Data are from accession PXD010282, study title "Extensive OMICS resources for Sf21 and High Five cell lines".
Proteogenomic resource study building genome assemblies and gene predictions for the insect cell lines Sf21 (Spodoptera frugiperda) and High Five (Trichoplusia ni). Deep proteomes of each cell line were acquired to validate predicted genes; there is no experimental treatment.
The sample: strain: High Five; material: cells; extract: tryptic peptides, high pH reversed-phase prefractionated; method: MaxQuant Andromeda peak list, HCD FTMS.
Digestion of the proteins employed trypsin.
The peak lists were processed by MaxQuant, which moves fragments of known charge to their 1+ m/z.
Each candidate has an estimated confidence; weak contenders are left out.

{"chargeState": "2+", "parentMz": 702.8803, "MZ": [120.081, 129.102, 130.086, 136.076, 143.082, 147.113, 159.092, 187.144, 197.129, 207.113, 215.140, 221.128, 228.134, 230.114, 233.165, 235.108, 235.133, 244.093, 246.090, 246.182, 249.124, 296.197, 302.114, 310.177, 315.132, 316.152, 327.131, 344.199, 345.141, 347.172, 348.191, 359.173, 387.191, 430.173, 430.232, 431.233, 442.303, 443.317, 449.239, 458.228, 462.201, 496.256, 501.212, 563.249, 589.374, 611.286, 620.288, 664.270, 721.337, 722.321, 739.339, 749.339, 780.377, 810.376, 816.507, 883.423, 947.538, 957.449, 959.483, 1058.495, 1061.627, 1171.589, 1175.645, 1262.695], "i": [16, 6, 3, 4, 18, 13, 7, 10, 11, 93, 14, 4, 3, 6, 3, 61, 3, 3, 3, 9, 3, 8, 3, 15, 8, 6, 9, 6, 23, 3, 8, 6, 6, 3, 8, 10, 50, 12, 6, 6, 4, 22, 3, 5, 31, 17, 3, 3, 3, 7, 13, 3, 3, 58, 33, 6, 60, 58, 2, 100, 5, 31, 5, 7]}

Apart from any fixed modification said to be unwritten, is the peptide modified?
No modifications to list.

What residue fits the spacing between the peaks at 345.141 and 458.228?
Between the peaks lies a gap of 113.087, matching leucine or isoleucine (L/I), for which the residue mass is 113.084.

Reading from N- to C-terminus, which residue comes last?
K, that is, lysine.

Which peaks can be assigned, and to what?
y1 +K at 147.113 | y2 +V at 246.182 | y4 +PV at 442.303 | y5 +F at 589.374 | y7 +NI at 816.507 | y8 +M at 947.538 | y10 +DI at 1175.645 | y11 +S at 1262.695 | b2 +AA at 143.082 | b3 +S at 230.114 | b4 +D at 345.141 | b5 +I at 458.228 | y1-18 at 129.102 | y1-17 at 130.086 | b4-18 at 327.131 | a5 at 430.232 | int PVV at 296.197 | int SDI at 316.152 | int FPV at 344.199 | int IMN at 359.173 | int ASDI at 387.191 | F immonium at 120.081

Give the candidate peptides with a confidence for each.
AASDIMNIFPVVK - 99%